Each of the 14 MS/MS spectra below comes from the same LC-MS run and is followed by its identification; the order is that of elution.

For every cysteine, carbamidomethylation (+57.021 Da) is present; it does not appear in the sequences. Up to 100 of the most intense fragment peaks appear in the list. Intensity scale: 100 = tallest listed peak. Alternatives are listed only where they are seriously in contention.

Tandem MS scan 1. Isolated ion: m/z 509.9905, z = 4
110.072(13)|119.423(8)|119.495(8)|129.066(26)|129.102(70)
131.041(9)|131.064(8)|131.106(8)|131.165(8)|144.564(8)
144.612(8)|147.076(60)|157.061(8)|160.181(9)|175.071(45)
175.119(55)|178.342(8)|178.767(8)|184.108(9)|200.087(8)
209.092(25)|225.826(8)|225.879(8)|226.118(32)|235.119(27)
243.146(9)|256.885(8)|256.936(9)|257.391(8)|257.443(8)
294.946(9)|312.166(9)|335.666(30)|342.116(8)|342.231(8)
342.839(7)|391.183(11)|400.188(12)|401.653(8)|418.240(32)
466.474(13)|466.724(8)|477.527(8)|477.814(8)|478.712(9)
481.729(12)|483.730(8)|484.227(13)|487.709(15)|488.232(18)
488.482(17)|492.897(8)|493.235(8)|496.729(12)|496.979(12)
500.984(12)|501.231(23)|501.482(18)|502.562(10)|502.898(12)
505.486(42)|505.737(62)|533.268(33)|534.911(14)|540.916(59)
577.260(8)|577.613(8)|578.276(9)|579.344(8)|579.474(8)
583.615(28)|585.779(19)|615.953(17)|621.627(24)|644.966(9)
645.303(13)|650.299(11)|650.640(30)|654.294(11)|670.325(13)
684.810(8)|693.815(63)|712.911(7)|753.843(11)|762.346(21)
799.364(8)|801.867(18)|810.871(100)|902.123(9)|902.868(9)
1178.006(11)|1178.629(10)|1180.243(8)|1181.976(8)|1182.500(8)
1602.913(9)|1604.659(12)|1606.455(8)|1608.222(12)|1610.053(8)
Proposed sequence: SSNKPHSEK[GG]EEHDKDR (secure)
Mods: a diglycine remnant of ubiquitin on K9
Molecular formula: C81H129N29O33
Share of listed intensity explained: 55%
Fragment matches:
mz,ion
110.072,imm. H
147.076,a2
157.061,b2-H2O
175.071,b2
175.119,y1
235.119,int(PH)
243.146,int(NK)
335.666,y5 2+
391.183,y6-H2O 2+
400.188,y6 2+
418.240,y3
466.474,y14 4+
466.724,y14 4+ 13C
488.232,y15 4+
488.482,y15 4+ 13C
501.231,int(EK[GG]E)
505.486,p-H2O 4+
505.737,p-NH3 4+
533.268,y4
540.916,y12 3+
577.260,y8-NH3 2+
583.615,y13 3+
585.779,y8 2+
621.627,y14 3+
650.299,y9 2+
650.640,y15 3+
670.325,y5
684.810,y10-H2O 2+
693.815,y10 2+
762.346,y11 2+
799.364,y6
801.867,y12-H2O 2+
810.871,y12 2+

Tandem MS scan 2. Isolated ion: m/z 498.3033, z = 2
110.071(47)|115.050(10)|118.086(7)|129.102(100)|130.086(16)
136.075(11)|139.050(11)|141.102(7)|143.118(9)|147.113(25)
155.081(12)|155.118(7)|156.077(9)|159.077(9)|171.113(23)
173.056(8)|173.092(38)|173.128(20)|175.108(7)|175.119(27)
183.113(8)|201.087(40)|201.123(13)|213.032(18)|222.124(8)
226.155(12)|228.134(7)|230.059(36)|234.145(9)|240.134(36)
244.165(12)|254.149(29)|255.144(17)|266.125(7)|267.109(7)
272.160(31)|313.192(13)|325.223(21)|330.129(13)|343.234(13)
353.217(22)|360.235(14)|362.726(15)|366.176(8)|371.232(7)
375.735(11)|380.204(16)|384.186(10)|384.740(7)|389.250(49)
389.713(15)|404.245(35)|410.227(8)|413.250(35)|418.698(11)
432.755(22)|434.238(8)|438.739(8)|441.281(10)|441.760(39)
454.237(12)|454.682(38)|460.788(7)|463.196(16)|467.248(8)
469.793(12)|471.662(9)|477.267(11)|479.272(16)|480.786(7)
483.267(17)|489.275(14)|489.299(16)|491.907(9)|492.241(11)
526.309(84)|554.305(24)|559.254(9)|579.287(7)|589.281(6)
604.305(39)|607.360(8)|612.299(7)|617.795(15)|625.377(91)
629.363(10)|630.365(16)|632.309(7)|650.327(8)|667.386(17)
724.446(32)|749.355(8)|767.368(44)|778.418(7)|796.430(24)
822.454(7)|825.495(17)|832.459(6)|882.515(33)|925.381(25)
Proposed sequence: LGTVVHK[GG]K (secure)
Mods: a diglycine remnant of ubiquitin on K7
Molecular formula: C44H78N14O12
Share of listed intensity explained: 46%
Fragment matches:
mz,ion
110.071,imm. H
129.102,y1-H2O
130.086,y1-NH3
143.118,a2
147.113,y1
171.113,b2
244.165,a3
254.149,b3-H2O
272.160,b3
313.192,y4 2+
343.234,a4
353.217,b4-H2O
362.726,y5 2+
371.232,b4
389.250,y2
404.245,y6-H2O 2+
413.250,y6 2+
432.755,y7-H2O 2+
441.760,y7 2+
479.272,int(VHK[GG])
489.299,p-H2O 2+
526.309,y3
607.360,b6
625.377,y4
724.446,y5
825.495,y6
832.459,b7-NH3
882.515,y7

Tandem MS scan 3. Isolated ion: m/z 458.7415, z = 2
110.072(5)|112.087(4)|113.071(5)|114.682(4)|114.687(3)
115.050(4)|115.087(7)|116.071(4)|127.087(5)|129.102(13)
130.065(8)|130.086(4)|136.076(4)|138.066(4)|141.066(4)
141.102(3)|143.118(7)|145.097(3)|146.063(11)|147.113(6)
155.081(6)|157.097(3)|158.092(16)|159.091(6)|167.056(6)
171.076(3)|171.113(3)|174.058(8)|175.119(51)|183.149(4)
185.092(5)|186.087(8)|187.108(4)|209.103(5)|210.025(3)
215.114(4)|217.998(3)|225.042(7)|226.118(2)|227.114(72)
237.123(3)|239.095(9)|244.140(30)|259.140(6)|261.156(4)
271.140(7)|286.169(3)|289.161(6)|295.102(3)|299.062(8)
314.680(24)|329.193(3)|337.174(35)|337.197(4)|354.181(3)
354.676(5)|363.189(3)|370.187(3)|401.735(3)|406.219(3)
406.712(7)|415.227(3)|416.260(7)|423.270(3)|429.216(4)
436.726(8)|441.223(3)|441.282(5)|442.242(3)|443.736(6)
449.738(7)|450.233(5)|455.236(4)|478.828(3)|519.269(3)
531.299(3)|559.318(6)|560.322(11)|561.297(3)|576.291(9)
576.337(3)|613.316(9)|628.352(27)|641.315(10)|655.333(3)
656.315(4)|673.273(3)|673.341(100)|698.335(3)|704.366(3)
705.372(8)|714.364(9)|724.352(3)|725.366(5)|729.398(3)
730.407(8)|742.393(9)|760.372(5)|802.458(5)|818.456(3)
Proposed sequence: SRPGGWTR (secure)
Mods: none
Molecular formula: C39H61N15O11
Share of listed intensity explained: 50%
Fragment matches:
mz,ion
112.087,imm. R-NH3
115.050,int(GG)
127.087,int(PG-CO)
155.081,int(PG)
158.092,y1-NH3
159.091,imm. W
175.119,y1
227.114,b2-NH3
244.140,b2
259.140,y2-NH3
337.174,y6 2+
406.219,y7-H2O 2+
406.712,y7-NH3 2+
415.227,y7 2+
449.738,p-H2O 2+
450.233,p-NH3 2+
455.236,b5
519.269,y4
576.291,y5
613.316,a6
641.315,b6
655.333,y6-H2O
656.315,y6-NH3
673.341,y6
724.352,b7-H2O

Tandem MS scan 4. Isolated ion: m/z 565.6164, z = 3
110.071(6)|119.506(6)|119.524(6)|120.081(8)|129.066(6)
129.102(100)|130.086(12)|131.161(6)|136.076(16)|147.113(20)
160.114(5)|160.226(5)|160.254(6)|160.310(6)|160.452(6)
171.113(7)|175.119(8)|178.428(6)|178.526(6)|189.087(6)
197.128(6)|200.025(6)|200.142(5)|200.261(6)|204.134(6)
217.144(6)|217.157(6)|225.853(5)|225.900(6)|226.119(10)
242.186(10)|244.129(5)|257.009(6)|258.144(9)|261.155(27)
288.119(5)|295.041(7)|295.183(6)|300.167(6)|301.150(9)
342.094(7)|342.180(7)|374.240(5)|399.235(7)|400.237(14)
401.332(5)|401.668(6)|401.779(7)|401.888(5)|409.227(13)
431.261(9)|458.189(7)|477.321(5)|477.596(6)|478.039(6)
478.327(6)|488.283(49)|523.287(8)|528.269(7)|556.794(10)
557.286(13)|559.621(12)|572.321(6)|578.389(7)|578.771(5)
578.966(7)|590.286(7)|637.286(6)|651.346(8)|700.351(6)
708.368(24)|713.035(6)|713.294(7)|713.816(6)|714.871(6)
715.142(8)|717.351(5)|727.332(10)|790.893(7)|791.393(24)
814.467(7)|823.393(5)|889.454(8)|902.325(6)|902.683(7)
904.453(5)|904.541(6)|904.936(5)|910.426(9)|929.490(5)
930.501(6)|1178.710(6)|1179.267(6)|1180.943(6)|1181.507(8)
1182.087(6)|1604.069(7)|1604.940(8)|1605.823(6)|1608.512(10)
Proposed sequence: LKGEK[GG]DSDGYGGLGGK (probable); LK[GG]GEKDSDGYGGLGGK (outside chance)
Localization is not certain.
Mods: a diglycine remnant of ubiquitin on K5
Molecular formula: C71H115N21O27
Share of listed intensity explained: 35%
Fragment matches for the leading candidate:
mz,ion
129.102,y1-H2O
130.086,y1-NH3
136.076,imm. Y
147.113,y1
204.134,y2
242.186,b2
244.129,y3-NH3
261.155,y3
374.240,y4
431.261,y5
488.283,y6
651.346,y7
708.368,y8
727.332,y14 2+
823.393,y9
910.426,y10

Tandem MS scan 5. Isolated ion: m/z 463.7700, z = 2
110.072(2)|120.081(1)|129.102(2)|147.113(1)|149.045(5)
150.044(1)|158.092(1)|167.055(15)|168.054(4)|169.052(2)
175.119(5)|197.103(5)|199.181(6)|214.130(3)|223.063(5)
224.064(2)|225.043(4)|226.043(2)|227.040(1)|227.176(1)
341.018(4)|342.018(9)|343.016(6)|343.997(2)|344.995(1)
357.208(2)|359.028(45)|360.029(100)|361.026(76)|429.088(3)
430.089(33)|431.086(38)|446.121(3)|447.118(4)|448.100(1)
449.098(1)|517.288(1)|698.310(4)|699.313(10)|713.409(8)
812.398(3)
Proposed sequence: GRPVWVGR (probable)
Mods: none
Molecular formula: C42H67N15O9
Share of listed intensity explained: 6%
Fragment matches:
mz,ion
158.092,y1-NH3
175.119,y1
197.103,b2-NH3
214.130,b2
357.208,y6 2+
517.288,y4
713.409,y6

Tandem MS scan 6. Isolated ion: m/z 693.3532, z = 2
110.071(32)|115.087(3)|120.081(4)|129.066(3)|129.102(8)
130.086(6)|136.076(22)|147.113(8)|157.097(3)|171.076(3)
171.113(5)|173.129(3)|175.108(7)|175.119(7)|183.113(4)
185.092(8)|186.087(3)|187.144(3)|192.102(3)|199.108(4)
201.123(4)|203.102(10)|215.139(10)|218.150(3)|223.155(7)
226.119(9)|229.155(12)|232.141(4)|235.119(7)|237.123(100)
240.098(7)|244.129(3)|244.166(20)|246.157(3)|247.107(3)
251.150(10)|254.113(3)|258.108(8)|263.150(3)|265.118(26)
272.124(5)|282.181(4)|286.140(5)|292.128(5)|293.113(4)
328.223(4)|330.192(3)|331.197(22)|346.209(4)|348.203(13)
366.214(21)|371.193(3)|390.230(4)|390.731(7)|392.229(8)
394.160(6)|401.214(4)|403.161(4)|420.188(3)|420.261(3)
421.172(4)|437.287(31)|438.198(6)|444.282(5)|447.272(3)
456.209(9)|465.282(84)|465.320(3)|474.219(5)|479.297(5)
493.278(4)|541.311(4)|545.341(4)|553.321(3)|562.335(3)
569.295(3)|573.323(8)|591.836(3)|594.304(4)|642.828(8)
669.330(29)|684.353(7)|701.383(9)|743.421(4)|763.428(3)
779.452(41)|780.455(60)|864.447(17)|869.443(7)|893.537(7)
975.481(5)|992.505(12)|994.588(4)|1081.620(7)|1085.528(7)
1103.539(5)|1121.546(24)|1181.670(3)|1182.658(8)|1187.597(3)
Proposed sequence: TPACNVHLFGAAK (probable)
Mods: only the fixed ones
Molecular formula: C61H96N18O17S
Share of listed intensity explained: 11%
Fragment matches:
mz,ion
110.071,imm. H
120.081,imm. F
129.102,y1-H2O
130.086,y1-NH3
147.113,y1
171.113,a2
199.108,b2
201.123,y2-NH3
218.150,y2
346.209,y4
493.278,y5
594.304,y11 2+
642.828,y12 2+
684.353,p-H2O 2+
743.421,y7
1187.597,y11

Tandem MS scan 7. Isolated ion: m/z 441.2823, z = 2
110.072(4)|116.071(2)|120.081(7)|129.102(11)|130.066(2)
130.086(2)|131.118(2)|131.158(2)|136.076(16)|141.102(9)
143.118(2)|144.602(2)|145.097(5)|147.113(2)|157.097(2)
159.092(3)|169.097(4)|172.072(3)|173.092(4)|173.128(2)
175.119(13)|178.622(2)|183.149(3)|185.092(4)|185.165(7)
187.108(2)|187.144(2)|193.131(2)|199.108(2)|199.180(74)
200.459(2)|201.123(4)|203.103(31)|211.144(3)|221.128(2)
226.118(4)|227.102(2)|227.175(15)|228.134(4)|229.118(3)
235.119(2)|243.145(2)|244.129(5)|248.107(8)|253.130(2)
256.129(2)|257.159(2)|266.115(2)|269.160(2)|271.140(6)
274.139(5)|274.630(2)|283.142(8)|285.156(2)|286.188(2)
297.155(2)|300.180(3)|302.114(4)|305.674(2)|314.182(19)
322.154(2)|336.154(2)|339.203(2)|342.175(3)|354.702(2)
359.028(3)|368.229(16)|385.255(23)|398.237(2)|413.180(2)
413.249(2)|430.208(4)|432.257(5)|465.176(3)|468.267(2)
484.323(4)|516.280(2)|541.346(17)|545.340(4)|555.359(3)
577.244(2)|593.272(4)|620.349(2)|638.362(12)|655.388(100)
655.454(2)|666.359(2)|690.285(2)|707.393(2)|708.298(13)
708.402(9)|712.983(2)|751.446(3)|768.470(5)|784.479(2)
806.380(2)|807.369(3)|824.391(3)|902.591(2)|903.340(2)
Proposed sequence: LINGVPLR (secure)
Mods: none
Molecular formula: C40H72N12O10
Share of listed intensity explained: 52%
Fragment matches:
mz,ion
129.102,int(GV-CO)
157.097,int(GV)
172.072,int(NG)
175.119,y1
183.149,int(PL-CO)
199.180,a2
211.144,int(PL)
227.175,b2
228.134,int(IN)
271.140,int(NGV)
285.156,int(ING)
368.229,y3-NH3
385.255,y3
398.237,b4
484.323,y4
541.346,y5
638.362,y6-NH3
655.388,y6
751.446,y7-NH3
768.470,y7

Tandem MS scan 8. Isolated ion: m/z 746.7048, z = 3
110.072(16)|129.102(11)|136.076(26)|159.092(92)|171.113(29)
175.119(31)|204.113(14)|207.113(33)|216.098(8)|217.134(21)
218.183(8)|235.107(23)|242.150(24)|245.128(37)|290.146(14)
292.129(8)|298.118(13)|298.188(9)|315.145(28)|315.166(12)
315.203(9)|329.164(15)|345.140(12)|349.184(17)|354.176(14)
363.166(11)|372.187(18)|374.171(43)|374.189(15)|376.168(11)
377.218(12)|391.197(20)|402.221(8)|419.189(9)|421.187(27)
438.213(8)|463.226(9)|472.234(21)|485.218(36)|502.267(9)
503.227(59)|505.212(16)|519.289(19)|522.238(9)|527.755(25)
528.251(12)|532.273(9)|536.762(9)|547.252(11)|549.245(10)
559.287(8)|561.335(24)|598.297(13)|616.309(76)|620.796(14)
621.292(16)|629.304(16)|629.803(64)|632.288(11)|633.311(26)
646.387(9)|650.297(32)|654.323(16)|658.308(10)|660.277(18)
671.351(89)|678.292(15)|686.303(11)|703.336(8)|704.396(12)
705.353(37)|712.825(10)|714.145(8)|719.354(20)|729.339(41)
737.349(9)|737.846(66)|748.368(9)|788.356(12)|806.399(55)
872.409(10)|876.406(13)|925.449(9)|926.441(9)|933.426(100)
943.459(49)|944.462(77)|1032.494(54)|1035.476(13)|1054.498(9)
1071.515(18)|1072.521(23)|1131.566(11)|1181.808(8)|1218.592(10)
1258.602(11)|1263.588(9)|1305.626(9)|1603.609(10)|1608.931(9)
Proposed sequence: LGAYASK[GG]QSSVVGENTLEDR (secure)
Mods: a diglycine remnant of ubiquitin on K7
Molecular formula: C93H152N28O36
Share of listed intensity explained: 17%
Fragment matches:
mz,ion
136.076,imm. Y
171.113,b2
175.119,y1
242.150,b3
290.146,y2
374.189,y6 2+
419.189,y3
532.273,y4
876.406,y7
933.426,y8
1032.494,y9
1054.498,y19-NH3 2+
1131.566,y10
1218.592,y11
1305.626,y12

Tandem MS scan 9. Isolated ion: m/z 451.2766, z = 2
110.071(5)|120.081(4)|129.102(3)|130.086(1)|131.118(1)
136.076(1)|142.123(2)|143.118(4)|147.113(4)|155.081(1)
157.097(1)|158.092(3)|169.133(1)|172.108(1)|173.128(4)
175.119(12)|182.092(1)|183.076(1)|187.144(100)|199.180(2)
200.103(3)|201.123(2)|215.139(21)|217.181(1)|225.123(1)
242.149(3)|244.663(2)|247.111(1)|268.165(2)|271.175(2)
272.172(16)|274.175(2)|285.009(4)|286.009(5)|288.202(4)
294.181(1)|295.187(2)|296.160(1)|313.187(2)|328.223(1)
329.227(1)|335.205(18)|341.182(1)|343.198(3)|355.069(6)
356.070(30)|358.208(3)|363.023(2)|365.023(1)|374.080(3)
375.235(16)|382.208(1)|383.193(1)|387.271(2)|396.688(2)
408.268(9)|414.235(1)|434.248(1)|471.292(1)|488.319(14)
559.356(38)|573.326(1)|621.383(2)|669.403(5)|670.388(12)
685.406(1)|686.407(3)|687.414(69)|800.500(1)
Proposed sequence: TLQALSIR (secure)
Mods: none
Molecular formula: C39H72N12O12
Share of listed intensity explained: 71%
Fragment matches:
mz,ion
158.092,y1-NH3
172.108,int(QA-CO)
173.128,int(LS-CO)
175.119,y1
187.144,a2
200.103,int(QA)
201.123,int(LS)
215.139,b2
242.149,int(LQ)
244.663,y4 2+
271.175,y2-NH3
288.202,y2
313.187,int(LQA)
335.205,y6-H2O 2+
343.198,b3
358.208,y3-NH3
375.235,y3
414.235,b4
471.292,y4-NH3
488.319,y4
559.356,y5
669.403,y6-H2O
670.388,y6-NH3
687.414,y6
800.500,y7

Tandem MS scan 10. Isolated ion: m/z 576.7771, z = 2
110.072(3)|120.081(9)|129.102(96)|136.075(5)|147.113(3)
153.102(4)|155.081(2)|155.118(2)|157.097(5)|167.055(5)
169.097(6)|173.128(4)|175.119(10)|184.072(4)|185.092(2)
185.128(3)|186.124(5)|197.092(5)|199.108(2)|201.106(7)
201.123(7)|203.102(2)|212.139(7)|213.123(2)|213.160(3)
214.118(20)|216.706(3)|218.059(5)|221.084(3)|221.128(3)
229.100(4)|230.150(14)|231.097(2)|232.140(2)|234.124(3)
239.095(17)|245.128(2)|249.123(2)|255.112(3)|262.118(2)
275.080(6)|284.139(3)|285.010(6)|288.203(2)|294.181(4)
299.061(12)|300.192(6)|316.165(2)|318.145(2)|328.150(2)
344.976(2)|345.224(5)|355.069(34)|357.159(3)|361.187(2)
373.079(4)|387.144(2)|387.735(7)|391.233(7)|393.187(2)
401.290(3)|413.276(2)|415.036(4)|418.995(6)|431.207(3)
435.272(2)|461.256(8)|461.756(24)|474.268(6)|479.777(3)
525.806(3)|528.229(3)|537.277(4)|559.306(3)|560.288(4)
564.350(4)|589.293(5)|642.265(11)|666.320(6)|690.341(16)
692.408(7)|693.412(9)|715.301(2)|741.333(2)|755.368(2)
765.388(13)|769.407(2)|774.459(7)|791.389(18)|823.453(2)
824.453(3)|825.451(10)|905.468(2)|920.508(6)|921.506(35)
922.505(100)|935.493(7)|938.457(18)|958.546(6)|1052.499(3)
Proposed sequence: GCGIVEFTNR (probable)
Mods: only the fixed ones
Molecular formula: C48H77N15O16S
Share of listed intensity explained: 8%
Fragment matches:
mz,ion
120.081,imm. F
175.119,y1
218.059,b2
275.080,b3
537.277,y4
666.320,y5
765.388,y6
935.493,y8

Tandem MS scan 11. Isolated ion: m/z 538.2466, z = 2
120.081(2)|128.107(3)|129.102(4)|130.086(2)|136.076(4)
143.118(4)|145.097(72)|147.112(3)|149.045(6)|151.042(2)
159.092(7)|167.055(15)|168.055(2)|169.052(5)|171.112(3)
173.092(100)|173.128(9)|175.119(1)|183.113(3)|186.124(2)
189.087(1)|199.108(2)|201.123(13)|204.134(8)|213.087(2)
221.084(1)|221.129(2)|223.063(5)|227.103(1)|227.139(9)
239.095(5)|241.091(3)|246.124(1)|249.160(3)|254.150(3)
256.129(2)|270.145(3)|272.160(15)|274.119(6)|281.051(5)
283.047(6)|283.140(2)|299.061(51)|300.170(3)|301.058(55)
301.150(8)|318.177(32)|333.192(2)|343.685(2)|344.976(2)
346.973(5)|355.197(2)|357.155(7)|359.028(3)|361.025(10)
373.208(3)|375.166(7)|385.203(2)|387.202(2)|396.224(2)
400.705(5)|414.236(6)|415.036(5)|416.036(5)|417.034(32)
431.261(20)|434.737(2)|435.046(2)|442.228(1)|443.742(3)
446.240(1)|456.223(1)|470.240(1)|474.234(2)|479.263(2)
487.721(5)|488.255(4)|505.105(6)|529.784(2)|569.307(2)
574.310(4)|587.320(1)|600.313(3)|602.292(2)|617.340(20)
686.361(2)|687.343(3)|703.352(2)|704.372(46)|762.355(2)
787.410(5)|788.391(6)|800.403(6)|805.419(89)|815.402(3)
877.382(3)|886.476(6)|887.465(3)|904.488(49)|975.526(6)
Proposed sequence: TPDADGWWK (probable)
Mods: none
Molecular formula: C50H66N12O15
Share of listed intensity explained: 4%
Fragment matches:
mz,ion
129.102,y1-H2O
130.086,y1-NH3
147.112,y1
159.092,imm. W
171.112,a2
199.108,b2
333.192,y2
487.721,y8 2+
762.355,y6
877.382,y7

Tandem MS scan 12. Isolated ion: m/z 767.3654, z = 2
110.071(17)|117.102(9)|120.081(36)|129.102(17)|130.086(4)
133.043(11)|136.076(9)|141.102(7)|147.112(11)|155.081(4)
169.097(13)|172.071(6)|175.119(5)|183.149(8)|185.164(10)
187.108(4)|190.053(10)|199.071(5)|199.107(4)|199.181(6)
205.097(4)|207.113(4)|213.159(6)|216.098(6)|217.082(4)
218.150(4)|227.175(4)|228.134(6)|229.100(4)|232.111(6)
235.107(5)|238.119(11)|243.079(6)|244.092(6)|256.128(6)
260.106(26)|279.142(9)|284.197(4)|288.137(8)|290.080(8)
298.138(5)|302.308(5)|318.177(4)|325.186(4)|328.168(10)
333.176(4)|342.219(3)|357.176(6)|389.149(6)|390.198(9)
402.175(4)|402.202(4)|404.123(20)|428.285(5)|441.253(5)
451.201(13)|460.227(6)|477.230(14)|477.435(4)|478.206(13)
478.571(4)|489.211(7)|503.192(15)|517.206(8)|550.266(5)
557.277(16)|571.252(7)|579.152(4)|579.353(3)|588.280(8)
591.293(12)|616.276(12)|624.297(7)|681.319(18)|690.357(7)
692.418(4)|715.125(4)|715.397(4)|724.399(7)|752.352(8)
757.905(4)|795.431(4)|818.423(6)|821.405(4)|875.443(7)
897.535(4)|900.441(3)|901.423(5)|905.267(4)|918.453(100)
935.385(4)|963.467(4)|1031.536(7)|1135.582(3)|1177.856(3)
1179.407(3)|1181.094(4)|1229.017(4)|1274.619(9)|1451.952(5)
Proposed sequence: VCENIPMVLCGNK (secure)
Mods: only the fixed ones
Molecular formula: C63H108N18O20S3
Share of listed intensity explained: 40%
Fragment matches:
mz,ion
129.102,y1-H2O
130.086,y1-NH3
133.043,imm. C(cam)
147.112,y1
232.111,a2
260.106,b2
318.177,y3
325.186,int(NIP)
328.168,int(PMV)
357.176,int(ENI)
389.149,b3
404.123,int(CEN)
441.253,int(IPMV)
478.206,y4
503.192,b4
517.206,int(CENI)
588.280,a5
591.293,y5
616.276,b5
690.357,y6
821.405,y7
901.423,y8-NH3
918.453,y8
1031.536,y9
1274.619,y11

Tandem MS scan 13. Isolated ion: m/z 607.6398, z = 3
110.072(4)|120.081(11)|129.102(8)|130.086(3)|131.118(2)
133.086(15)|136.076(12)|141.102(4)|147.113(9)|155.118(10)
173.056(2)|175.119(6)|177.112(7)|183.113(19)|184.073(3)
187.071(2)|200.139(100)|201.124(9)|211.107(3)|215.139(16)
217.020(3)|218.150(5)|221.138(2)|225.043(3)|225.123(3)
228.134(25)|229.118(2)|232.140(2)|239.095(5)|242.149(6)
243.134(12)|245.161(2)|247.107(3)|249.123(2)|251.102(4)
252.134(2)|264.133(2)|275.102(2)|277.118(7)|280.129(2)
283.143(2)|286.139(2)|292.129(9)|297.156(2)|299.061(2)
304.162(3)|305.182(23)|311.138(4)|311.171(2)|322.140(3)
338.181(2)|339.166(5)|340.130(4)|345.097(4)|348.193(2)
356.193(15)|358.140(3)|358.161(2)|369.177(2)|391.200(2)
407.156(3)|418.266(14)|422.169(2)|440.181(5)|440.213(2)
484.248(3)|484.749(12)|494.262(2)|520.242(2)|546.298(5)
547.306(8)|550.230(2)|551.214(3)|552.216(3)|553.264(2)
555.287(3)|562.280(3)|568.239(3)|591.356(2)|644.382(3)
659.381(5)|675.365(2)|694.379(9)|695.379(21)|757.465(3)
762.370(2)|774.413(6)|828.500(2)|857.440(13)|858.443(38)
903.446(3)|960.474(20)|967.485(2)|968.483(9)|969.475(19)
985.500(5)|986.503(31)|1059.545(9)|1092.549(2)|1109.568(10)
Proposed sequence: LELDYQVGEDLK[GG]ER (probable)
Mods: a diglycine remnant of ubiquitin on K12
Molecular formula: C78H125N21O29
Share of listed intensity explained: 14%
Fragment matches:
mz,ion
136.076,imm. Y
175.119,y1
215.139,a2
225.123,b2-H2O
243.134,b2
304.162,y2
546.298,y3
659.381,y4
762.370,b6
774.413,y5
903.446,y6
960.474,y7
1059.545,y8
Another precursor seems to contribute: NLQYFEISAK (2+, m/z 606.82): y1 147.113, y2 218.150, b2 228.134, y3 305.182, b3 356.193, y4 418.266, y5 547.306, y6 694.379, y7 857.440, y8 985.500

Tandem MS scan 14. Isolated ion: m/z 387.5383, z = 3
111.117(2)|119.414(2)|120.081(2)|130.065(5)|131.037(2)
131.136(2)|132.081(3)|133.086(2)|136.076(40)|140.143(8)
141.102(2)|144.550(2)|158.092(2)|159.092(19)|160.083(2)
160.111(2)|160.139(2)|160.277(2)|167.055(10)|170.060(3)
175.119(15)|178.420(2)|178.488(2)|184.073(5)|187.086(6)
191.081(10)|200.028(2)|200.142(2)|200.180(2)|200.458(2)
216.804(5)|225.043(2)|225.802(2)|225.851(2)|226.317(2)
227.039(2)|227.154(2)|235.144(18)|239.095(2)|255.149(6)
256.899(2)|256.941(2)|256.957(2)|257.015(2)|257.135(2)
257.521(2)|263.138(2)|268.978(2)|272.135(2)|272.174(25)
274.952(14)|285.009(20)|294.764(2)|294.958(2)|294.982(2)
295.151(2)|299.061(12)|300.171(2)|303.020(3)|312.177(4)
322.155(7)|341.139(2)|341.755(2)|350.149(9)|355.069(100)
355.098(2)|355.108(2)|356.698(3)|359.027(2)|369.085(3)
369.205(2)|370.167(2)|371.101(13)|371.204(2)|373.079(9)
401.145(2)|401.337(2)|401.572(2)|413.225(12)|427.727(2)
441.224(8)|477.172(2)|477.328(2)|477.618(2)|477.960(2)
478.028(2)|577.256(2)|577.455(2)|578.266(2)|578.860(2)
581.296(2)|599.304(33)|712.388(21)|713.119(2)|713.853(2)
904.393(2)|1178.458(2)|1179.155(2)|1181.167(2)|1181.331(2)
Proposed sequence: VYWIWTHR (secure)
Mods: none
Molecular formula: C58H77N15O11
Share of listed intensity explained: 31%
Fragment matches:
mz,ion
136.076,imm. Y
158.092,y1-NH3
159.092,imm. W
175.119,y1
235.144,a2
263.138,b2
295.151,y2-NH3
312.177,y2
356.698,y5 2+
413.225,y3
441.224,y6-NH3 2+
581.296,y4-H2O
599.304,y4
712.388,y5

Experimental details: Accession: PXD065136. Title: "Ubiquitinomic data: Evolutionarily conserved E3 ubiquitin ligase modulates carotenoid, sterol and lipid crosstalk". The sample was taken from Phaffia rhodozyma. Recorded for this sample: strain: CBS 6938; genotype: wild type; material: cells; time: 12 h culture; extract: K-ε-GG ubiquitin remnant peptide enrichment. Protease: trypsin. Precursors were fragmented using HCD; instrument: Q Exactive HF-X.